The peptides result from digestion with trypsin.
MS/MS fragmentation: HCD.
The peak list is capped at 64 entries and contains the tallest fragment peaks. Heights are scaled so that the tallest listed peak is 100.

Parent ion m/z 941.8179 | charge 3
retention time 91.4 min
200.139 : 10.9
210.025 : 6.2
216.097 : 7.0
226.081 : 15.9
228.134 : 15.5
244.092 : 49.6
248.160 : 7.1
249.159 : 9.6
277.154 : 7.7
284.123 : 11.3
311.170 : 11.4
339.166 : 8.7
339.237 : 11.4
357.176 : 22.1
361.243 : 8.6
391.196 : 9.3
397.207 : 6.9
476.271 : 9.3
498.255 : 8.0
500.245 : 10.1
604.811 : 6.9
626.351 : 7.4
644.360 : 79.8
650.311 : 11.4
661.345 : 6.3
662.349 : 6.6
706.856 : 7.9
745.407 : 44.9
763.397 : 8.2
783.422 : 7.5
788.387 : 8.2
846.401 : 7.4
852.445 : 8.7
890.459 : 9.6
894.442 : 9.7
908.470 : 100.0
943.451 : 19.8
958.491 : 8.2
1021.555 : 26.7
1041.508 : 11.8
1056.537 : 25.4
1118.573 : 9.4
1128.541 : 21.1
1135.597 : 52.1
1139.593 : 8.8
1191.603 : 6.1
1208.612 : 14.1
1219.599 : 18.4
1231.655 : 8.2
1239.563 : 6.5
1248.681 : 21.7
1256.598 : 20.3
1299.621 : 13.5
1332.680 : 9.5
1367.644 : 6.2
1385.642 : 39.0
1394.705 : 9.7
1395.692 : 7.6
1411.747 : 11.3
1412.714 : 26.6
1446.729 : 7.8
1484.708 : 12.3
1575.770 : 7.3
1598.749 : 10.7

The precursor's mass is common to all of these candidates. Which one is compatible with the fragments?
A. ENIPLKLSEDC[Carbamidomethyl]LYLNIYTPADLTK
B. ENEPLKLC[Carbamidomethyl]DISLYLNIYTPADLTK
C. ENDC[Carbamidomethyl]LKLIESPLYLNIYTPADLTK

Answer A: ENIPLKLSEDC[Carbamidomethyl]LYLNIYTPADLTK. For the b and y ions, the match counts are 20 for A, 18 for B and 18 for C.

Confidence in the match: confident
Annotation: 200.14 = internal-NI-CO, 216.10 = a2, 226.08 = b2-H2O, 228.13 = internal-NI, 244.09 = b2, 248.16 = y2, 249.16 = internal-LY-CO, 277.15 = internal-LY, 284.12 = internal-PAD, 339.17 = b3-H2O, 339.24 = internal-PLK, 357.18 = b3, 361.24 = y3, 391.20 = internal-YLN, 397.21 = internal-PADL, 476.27 = y4, 498.26 = internal-PADLT, 626.35 = y6-H2O, 644.36 = y6, 650.31 = b11²⁺, 706.86 = b12²⁺, 745.41 = y7, 788.39 = b13²⁺, 890.46 = y8-H2O, 908.47 = y8, 958.49 = b16²⁺, 1021.56 = y9, 1118.57 = y10-NH3, 1135.60 = y10, 1139.59 = b10, 1231.66 = y11-NH3, 1248.68 = y11, 1299.62 = b11, 1394.71 = b12-H2O, 1395.69 = b12-NH3, 1411.75 = y12, 1412.71 = b12, 1575.77 = b13